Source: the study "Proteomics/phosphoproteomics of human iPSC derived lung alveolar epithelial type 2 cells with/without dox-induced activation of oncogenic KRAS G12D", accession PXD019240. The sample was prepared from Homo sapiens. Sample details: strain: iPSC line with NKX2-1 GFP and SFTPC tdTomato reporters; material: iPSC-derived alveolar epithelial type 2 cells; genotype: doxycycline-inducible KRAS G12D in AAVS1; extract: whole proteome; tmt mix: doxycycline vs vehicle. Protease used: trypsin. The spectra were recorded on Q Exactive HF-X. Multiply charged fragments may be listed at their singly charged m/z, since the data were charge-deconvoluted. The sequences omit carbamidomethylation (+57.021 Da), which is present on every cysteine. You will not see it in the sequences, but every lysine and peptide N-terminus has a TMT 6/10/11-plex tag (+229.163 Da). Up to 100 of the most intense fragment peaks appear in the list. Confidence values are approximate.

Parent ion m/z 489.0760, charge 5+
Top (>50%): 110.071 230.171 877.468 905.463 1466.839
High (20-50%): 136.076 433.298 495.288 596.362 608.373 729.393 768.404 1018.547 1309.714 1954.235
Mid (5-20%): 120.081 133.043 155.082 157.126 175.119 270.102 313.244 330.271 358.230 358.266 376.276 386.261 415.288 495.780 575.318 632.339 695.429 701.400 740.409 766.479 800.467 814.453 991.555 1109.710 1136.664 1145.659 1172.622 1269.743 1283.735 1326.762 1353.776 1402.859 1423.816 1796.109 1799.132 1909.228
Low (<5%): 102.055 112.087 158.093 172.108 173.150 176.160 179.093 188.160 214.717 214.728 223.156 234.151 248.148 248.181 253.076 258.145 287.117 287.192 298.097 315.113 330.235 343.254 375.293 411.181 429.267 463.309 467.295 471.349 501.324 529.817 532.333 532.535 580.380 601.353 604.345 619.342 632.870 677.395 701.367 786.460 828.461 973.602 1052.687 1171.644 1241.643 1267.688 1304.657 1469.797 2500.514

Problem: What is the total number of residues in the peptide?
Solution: Peptide length = 15 residues.

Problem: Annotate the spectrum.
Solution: 110.071 imm(H), 133.043 imm(C(cam)), 136.076 imm(Y), 155.082 internal PG, 230.171 cleaved tag, 248.148 b2++, 270.102 internal CH-CO, 298.097 internal CH, 315.113 internal PGC, 330.235 a1+, 358.230 b1+, 358.266 y1-H2O+, 376.276 y1+, 411.181 internal HIC, 415.288 y2-H2O+, 433.298 y2+, 467.295 a2+, 495.288 b2+, 575.318 internal CGK, 580.380 a3+, 596.362 y3+, 608.373 b3+, 632.339 internal GCGK, 695.429 y4+, 729.393 internal PGCGK, 740.409 a4+, 768.404 b4+, 814.453 parent+++, 828.461 internal PGCGKV, 877.468 a5+, 905.463 b5+, 1018.547 b6+, 1052.687 y5+, 1109.710 y6+, 1172.622 b8+, 1269.743 y7+, 1326.762 y8+, 1423.816 y9+

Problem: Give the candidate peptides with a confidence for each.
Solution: QHICHIPGCGKVYGK, probability 99%

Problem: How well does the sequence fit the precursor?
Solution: Calculated m/z: 489.0761; error: -0.2 ppm.